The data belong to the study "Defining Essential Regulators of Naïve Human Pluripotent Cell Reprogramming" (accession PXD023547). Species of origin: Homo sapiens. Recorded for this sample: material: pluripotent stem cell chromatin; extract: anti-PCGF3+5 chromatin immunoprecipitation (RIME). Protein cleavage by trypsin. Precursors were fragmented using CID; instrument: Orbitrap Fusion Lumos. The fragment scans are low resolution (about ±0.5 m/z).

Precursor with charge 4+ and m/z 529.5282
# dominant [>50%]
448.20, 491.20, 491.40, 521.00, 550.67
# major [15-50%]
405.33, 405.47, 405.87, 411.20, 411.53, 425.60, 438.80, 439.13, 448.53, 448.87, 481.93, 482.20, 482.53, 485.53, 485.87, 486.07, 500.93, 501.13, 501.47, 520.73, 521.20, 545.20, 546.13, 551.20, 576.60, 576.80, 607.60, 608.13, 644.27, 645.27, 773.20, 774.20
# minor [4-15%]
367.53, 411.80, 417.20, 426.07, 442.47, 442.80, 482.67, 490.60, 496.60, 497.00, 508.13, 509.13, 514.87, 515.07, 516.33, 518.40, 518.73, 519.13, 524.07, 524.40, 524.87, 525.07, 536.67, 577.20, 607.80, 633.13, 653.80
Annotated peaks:
417.20	y(2) +K(+114.03)R
545.20	y(3) +Q
644.27	y(4) +V
773.20	y(5) +E
508.13	y(7)++ +NQ
576.80	y(8)++ +H
482.20	b(5)++
550.67	b(6)++ +H
607.80	b(7)++ +N
491.40	b(9)+++ +QE
546.13	y(3) iso1
645.27	y(4) iso1
774.20	y(5) iso1
Leading candidate: (+304.21)-RMEELHNQEVQK(+114.03)R
Est. probability: 0.90
Other candidates: n/a
Modified residues: a TMTpro tag on the N-terminus and glutarylation on K12
Elemental formula: C82[13C]7H148N26[15N]2O29S
Calculated monoisotopic mass: 2114.0863 Da
Explained intensity: 27%
Bond coverage: 7 of 12
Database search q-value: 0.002
Observed mass: 2114.084 Da
Residues the ladder does not order: R1-L5, K12-R13